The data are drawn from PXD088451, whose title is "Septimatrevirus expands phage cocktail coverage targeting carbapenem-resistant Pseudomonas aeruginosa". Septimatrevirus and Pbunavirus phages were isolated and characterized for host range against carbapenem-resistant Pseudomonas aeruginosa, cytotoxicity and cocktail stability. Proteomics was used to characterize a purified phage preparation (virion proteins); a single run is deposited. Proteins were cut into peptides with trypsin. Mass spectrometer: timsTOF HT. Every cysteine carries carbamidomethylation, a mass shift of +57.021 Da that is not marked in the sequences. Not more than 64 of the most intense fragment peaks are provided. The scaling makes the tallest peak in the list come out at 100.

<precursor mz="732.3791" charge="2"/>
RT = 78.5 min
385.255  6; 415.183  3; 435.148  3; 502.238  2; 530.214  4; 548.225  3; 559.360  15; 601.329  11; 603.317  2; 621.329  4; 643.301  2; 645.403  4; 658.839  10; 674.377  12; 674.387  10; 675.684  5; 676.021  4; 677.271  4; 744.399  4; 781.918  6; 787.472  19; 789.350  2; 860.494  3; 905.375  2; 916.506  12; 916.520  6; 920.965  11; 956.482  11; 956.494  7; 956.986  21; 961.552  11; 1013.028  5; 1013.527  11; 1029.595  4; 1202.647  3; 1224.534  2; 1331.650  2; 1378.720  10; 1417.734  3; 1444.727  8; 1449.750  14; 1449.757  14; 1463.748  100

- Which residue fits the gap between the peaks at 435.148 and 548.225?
  The distance between the peaks is 113.077, which fits the residue mass of leucine or isoleucine (L/I), 113.084.

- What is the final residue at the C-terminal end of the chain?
  The residue is arginine (R).

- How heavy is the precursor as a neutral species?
  Applying (m/z − 1.00728) × 2 yields 1462.744 Da.

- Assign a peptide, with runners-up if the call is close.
  FDN[Deamidated]GLELDGTLLR
Reliability: 95%

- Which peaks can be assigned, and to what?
  415.183 [internal N[Deamidated]GLE]; 435.148 [b4]; 530.214 [b5-H2O]; 548.225 [b5]; 559.360 [y5]; 601.329 [y11^2]; 658.839 [y12^2]; 674.387 [y6]; 677.271 [b6]; 787.472 [y7]; 905.375 [b8]; 916.506 [y8]; 1029.595 [y9]; 1463.748 [parent]

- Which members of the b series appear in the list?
  b4, b5, b6 and b8.

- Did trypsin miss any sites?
  None were missed.

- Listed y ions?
  y5, y6, y7, y8, y9, y11 and y12.

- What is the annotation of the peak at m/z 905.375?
  Peak m/z 905.375 -> b8: the first 8 residues (FDNGLELD), charge 1+.